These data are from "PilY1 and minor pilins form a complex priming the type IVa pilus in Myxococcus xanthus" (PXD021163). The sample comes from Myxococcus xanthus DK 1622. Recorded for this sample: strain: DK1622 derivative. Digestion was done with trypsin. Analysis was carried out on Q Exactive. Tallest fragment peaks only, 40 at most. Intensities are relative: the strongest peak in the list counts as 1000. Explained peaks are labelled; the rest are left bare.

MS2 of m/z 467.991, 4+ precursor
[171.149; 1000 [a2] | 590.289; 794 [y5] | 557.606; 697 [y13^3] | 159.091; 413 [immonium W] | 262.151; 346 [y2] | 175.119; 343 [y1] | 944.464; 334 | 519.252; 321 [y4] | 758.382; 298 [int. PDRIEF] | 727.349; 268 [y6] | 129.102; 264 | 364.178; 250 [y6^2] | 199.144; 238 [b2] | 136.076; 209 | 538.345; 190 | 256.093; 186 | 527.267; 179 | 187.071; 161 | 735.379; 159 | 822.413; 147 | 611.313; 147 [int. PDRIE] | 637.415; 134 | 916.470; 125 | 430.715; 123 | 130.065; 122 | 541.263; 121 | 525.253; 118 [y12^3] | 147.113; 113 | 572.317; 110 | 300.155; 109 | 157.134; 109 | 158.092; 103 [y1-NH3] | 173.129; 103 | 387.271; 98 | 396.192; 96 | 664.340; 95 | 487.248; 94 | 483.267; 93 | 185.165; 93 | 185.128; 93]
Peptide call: VVPDRIEFWHAQESR
Reliability: almost certain, 99%
Modified residues: none; Elemental formula: C84H125N25O24; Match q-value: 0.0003; From protein: Pyridoxine/pyridoxamine 5'-phosphate oxidase (pdxH, Q1DCS1); Residues: 171-185; Species: Myxococcus xanthus